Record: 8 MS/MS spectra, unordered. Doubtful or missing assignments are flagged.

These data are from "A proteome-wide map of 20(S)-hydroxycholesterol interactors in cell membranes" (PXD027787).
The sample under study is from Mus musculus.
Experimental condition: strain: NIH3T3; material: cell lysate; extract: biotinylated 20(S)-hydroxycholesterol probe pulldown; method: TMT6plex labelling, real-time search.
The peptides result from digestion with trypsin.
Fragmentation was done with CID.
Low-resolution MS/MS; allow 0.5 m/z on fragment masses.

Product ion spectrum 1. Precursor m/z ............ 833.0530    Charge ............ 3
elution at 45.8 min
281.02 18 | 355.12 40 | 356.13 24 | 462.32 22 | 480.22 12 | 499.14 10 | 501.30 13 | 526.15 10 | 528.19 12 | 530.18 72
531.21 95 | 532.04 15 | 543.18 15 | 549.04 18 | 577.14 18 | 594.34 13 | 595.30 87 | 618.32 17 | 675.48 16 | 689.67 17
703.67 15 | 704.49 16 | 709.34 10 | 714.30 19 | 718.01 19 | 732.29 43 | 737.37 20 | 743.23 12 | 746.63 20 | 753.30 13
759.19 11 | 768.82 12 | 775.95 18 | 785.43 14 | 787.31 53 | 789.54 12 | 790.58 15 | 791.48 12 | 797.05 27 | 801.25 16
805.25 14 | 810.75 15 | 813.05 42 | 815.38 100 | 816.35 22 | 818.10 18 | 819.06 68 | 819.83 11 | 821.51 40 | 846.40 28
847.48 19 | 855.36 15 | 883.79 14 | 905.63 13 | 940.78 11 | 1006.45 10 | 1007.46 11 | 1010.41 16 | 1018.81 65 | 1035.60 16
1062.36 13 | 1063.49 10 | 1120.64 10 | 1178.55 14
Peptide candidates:
* (tmt)-HYSSSR(cit)SGGGGGGGGC(cam)GGGGGVSSLR | 90%
Mods: a TMT 6/10/11-plex tag on the N-terminus, citrullination on R6 and carbamidomethylation on C16
Bond coverage: 12 of 25
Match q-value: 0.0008
Protein: Keratin, type I cytoskeletal 10 (KRT10, P13645)
Annotation:
462.32 → y4
530.18 → b2
618.32 → y6
704.49 → b4
714.30 → y8-H2O
718.01 → b14++
732.29 → y8
737.37 → b15-H2O++ or b24+++
746.63 → b15++
789.54 → y9
846.40 → y10
847.48 → y10 M+1
883.79 → b18++
940.78 → y23++ or b20++
1006.45 → y11
1018.81 → b22++
1035.60 → b7
1062.36 → b23++
1120.64 → y13

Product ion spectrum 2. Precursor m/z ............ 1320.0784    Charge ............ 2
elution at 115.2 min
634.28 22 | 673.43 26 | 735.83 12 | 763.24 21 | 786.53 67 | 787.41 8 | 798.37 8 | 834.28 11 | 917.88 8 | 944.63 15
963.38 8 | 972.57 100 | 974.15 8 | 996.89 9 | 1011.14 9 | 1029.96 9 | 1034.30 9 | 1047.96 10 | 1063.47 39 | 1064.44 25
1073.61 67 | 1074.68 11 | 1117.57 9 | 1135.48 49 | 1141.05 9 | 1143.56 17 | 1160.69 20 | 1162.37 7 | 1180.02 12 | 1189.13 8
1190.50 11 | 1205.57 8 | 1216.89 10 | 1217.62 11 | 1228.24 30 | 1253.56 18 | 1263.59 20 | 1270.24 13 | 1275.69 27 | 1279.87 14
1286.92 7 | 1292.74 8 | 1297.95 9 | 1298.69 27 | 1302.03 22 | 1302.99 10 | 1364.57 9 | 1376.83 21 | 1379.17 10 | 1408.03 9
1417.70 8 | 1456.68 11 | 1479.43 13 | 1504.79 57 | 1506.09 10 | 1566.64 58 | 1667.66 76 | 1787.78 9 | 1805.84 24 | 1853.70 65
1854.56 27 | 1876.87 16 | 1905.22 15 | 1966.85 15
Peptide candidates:
* (tmt)-DNLTLWTSDTQGDEAEAGEGGEN(deam) | 95%
Mods: a TMT 6/10/11-plex tag on the N-terminus and deamidation on N23
Bond coverage: 12 of 22
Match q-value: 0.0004
Protein: 14-3-3 protein zeta/delta (Ywhaz, P63101)
Annotation:
634.28 → y7
673.43 → b4
763.24 → y8
786.53 → b5
787.41 → b5 M+1
834.28 → y9
944.63 → a6
963.38 → y10
972.57 → b6
1073.61 → b7
1074.68 → b7 M+1
1135.48 → y12
1143.56 → b8-NH3
1160.69 → b8
1263.59 → y13
1275.69 → b9
1364.57 → y14
1376.83 → b10
1479.43 → y15
1504.79 → b11
1566.64 → y16
1667.66 → y17
1787.78 → b14-H2O
1805.84 → b14
1853.70 → y18
1854.56 → y18 M+1
1876.87 → b15
1966.85 → y19

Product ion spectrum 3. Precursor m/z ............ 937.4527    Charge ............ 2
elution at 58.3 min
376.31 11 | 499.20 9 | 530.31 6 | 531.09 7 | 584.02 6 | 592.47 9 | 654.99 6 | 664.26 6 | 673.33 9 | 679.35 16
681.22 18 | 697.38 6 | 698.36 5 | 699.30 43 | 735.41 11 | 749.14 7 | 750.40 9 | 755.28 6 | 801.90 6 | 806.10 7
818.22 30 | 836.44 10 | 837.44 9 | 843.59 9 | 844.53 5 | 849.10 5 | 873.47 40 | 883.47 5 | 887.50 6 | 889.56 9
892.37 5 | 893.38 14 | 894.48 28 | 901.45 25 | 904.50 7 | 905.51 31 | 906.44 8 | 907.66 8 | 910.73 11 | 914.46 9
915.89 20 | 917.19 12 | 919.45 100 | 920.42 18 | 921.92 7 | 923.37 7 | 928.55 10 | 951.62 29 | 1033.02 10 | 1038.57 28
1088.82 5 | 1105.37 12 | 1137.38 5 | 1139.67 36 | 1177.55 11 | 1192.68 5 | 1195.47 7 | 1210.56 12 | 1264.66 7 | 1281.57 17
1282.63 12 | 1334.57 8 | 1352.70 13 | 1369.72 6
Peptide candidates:
* GTSFEAAATSGGSASSEK(tmt) | 99%
Mods: a TMT 6/10/11-plex tag on K18
Bond coverage: 13 of 17
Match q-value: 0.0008
Protein: Electron transfer flavoprotein subunit alpha, mitochondrial (Etfa, Q99LC5)
Annotation:
376.31 → y1
592.47 → y3
664.26 → b7
679.35 → y4
735.41 → b8
750.40 → y5
836.44 → b9
837.44 → y6
894.48 → y7
905.51 → b10-H2O
906.44 → b10-H2O M+1
923.37 → b10
928.55 → p-H2O++
951.62 → y8
1038.57 → y9
1139.67 → y10
1177.55 → b14-H2O
1192.68 → y11-H2O
1195.47 → b14
1210.56 → y11
1281.57 → y12
1282.63 → b15
1352.70 → y13
1369.72 → b16

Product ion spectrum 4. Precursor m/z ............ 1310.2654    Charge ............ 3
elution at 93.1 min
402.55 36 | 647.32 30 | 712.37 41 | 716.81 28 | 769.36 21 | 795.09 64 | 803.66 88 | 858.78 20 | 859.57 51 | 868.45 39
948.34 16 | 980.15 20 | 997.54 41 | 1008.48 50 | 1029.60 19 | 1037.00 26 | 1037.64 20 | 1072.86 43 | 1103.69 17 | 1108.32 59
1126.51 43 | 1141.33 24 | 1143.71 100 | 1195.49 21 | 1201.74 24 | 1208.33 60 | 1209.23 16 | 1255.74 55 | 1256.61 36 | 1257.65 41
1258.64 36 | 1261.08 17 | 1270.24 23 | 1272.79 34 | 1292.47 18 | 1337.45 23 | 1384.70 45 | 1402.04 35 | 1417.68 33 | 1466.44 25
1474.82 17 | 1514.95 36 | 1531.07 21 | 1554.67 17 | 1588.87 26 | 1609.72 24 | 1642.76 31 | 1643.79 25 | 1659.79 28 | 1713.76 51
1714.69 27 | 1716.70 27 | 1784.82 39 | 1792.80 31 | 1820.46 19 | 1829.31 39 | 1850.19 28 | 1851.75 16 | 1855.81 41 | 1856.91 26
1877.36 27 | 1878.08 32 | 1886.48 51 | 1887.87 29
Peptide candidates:
* (tmt)-DFGYGVEEEEEEAAAGGGGGAGAGGGC(cam)GPGGADSSK(tmt)PR as its M+1 isotope | 99%
Mods: a TMT 6/10/11-plex tag on the N-terminus, carbamidomethylation on C27 and a TMT 6/10/11-plex tag on K36
Bond coverage: 24 of 37
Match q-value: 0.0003
Protein: Ras-related GTP-binding protein C (Rragc, Q99K70)
Annotation:
402.55 → y5++
712.37 → b4
769.36 → b5
795.09 → y15++
803.66 → y5
868.45 → b6
980.15 → y21++
997.54 → b7
1008.48 → y22++
1029.60 → y8-NH3
1037.00 → y23++
1072.86 → y24++ or y34+++
1103.69 → y9
1108.32 → y25++
1126.51 → b8
1143.71 → y26++
1195.49 → y37+++
1208.33 → y27++
1255.74 → b9 or b26++
1257.65 → y11
1258.64 → y11 M+1
1272.79 → y28++
1337.45 → y29++
1384.70 → b10
1402.04 → y30++
1417.68 → y12
1466.44 → y31++
1474.82 → y13
1531.07 → y32++
1588.87 → y15
1642.76 → b12
1643.79 → b12 M+1
1659.79 → y16
1713.76 → b13
1714.69 → b13 M+1
1716.70 → y17
1784.82 → b14
1855.81 → b15
1856.91 → b15 M+1
1877.36 → b37++

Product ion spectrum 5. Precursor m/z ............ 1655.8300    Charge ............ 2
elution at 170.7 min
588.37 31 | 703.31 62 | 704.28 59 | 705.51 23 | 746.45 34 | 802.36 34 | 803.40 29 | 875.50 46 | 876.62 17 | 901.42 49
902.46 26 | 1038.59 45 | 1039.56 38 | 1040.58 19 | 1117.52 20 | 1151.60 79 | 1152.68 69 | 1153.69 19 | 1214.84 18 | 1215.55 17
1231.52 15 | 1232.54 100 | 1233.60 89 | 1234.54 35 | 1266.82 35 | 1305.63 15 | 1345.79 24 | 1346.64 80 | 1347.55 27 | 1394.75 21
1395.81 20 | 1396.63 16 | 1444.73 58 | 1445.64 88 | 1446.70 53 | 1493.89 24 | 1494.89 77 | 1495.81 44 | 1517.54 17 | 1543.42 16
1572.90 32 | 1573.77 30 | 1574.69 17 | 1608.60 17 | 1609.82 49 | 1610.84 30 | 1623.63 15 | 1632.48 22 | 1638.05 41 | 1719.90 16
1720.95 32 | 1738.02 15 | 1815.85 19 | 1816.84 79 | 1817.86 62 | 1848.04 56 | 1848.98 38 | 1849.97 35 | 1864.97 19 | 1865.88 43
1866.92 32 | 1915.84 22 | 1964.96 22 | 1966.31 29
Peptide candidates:
* (tmt)-ENDDVVSEDLVQQDVQDLYEAGELK(tmt) as its M+2 isotope | 85%
* (tmt)-ENDDVVSEDLVQQ(deam)DVQDLYEAGELK(tmt) as its M+1 isotope | 5%
Mods: a TMT 6/10/11-plex tag on the N-terminus and a TMT 6/10/11-plex tag on K25
Bond coverage: 16 of 24
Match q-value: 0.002
Annotation under the best match:
588.37 → b3
703.31 → b4
746.45 → y5
802.36 → b5
875.50 → y6
876.62 → y6 M+1
901.42 → b6
902.46 → b6 M+1
1038.59 → y7
1117.52 → b8
1151.60 → y8
1152.68 → y8 M+1
1215.55 → b9-NH3
1232.54 → b9
1233.60 → b9 M+1
1266.82 → y9
1345.79 → b10
1394.75 → y10
1395.81 → y10 M+1
1444.73 → b11
1493.89 → y11
1572.90 → b12
1573.77 → b12 M+1
1719.90 → y13-NH3
1815.85 → b14
1864.97 → y14

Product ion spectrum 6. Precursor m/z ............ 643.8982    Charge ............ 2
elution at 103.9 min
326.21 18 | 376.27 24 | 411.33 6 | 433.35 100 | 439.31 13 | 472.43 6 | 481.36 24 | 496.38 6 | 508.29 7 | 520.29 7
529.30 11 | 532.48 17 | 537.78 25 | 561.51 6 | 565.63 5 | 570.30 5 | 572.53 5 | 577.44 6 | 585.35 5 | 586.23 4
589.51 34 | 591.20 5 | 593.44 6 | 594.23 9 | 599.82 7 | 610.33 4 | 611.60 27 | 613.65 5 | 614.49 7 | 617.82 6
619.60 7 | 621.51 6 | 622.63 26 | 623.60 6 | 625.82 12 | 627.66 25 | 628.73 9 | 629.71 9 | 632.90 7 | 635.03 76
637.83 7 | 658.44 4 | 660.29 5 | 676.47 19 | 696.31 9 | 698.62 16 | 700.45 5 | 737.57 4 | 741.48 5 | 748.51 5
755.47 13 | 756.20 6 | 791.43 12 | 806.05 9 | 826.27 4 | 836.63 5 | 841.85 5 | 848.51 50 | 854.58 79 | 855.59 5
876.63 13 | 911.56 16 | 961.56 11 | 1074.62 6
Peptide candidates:
* VIILGDSGVGK(tmt) | 99%
Mods: a TMT 6/10/11-plex tag on K11
Bond coverage: 9 of 10
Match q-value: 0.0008
Protein: Ras-related protein Rab-7a (Rab7a, P51150)
Annotation:
326.21 → b3
376.27 → y1
411.33 → a4
433.35 → y2
439.31 → b4
481.36 → y8++
496.38 → b5
532.48 → y3
537.78 → y9++
589.51 → y4
593.44 → b6-H2O
635.03 → p-H2O++
658.44 → y5-H2O
676.47 → y5
755.47 → b8
791.43 → y6
848.51 → y7
854.58 → b9
855.59 → b9 M+1
911.56 → b10
961.56 → y8
1074.62 → y9

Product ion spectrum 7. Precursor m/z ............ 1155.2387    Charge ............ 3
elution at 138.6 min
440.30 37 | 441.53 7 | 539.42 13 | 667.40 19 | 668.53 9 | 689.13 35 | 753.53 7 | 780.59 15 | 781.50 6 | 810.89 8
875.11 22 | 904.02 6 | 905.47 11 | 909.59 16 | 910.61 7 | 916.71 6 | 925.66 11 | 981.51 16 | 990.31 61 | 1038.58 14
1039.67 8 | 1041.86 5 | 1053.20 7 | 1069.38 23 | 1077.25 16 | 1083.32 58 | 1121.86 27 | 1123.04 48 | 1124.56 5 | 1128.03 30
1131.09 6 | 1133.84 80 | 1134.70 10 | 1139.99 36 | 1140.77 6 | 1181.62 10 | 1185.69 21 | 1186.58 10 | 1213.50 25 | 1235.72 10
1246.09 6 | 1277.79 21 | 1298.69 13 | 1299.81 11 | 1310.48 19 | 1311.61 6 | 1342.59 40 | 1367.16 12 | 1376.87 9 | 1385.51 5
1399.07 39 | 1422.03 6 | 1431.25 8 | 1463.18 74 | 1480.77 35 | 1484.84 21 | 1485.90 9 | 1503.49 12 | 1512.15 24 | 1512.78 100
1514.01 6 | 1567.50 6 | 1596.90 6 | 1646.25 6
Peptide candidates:
* (tmt)-VSK(tmt)EEETDEN(deam)ETEWLM(ox)EEIQVPAPR | 80%
* (tmt)-VSK(tmt)EEETDENETEWLM(ox)EEIQVPAPR as its M+1 isotope | 10%
Protein: Cation-independent mannose-6-phosphate receptor (Igf2r, Q07113)
Annotation under the best match:
440.30 → y4
539.42 → y5
667.40 → y6
668.53 → y6 M+1
689.13 → b8++
753.53 → b9++
780.59 → y7
781.50 → y7 M+1
810.89 → b10++
909.59 → y8
910.61 → y8 M+1
981.51 → b13-H2O++
990.31 → b13++
1038.58 → y9
1039.67 → y9 M+1
1083.32 → b14++
1131.09 → b15-H2O++
1139.99 → b15++
1185.69 → y10
1186.58 → y10 M+1
1213.50 → b16++
1298.69 → y11
1299.81 → y11 M+1
1342.59 → b18++
1376.87 → b8
1399.07 → b19++
1463.18 → b20++
1484.84 → y12
1485.90 → y12 M+1
1512.78 → b21++

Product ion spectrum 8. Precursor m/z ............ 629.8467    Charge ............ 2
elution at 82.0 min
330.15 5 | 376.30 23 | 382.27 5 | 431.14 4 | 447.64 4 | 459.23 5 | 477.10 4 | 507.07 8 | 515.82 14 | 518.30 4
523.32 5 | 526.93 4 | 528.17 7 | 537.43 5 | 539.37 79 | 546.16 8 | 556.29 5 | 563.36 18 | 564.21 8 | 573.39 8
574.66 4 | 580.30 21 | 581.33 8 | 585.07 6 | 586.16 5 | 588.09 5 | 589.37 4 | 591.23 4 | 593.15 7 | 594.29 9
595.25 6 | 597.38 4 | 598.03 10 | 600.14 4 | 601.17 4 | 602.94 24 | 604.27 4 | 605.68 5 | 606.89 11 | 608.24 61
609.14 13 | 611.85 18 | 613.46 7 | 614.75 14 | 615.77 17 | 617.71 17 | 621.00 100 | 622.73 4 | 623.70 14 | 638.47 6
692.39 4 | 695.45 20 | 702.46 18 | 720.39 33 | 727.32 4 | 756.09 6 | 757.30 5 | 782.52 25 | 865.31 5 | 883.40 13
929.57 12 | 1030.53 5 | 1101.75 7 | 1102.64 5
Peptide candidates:
* VETFSGVYK(tmt) | 99%
Mods: a TMT 6/10/11-plex tag on K9
Bond coverage: 8 of 8
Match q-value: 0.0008
Protein: Small ribosomal subunit protein eS7 (Rps7, P62082)
Annotation:
330.15 → b3
376.30 → y1
459.23 → b4-H2O
515.82 → y7++
539.37 → y2
580.30 → y8++
621.00 → p-H2O++
638.47 → y3
692.39 → a7
695.45 → y4
702.46 → b7-H2O
720.39 → b7
782.52 → y5
883.40 → b8
929.57 → y6
1030.53 → y7